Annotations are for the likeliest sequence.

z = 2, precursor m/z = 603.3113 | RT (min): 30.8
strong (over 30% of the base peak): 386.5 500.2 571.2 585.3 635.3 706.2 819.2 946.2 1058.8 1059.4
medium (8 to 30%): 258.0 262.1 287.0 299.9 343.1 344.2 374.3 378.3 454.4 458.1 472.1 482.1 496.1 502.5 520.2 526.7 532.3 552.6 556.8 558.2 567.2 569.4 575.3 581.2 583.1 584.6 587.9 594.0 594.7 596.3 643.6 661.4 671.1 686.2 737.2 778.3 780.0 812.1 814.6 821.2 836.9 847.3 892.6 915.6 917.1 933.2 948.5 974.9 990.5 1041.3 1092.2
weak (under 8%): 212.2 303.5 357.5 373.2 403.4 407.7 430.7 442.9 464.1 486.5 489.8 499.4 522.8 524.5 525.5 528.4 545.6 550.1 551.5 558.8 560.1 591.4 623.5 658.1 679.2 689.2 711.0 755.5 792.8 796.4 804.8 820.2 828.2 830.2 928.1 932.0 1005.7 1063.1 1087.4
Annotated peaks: [(1059.4, "b10"), (706.2, "y6"), (946.2, "b9"), (500.2, "b5"), (819.2, "y7"), (571.2, "b6"), (635.3, "y5"), (482.1, "b5-H2O"), (948.5, "y8"), (520.2, "y4"), (532.3, "y9++"), (686.2, "b7"), (1041.3, "b10-H2O"), (258.0, "b3"), (373.2, "y3"), (820.2, "y7 M+1")]
Top hit: AADEIADM(+15.99)LIK
Estimated confidence: very high
Chemical formula: C51H88N12O19S | Calculated mass: 1204.6009 Da | Intensity explained: 36% | Cleavages seen: 9 of 10 | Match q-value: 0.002 | From protein: Formate acetyltransferase (C8U37_10680, A0A2T5IM95) | Precursor neutral mass: 1204.608 Da | Order not fixed by the main ion series: none

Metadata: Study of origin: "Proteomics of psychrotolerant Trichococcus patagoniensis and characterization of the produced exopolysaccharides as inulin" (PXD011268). Organism: Trichococcus patagoniensis. Experimental condition: strain: DSM 18806T; material: cells; treatment: growth at 0 °C; extract: French press lysate, in-gel tryptic digest; fraction: gel slice a. The proteins underwent trypsin digestion. The spectra come from LTQ Orbitrap, and fragmentation was by CID. Fragment masses are of low resolution, good to about 0.5 m/z.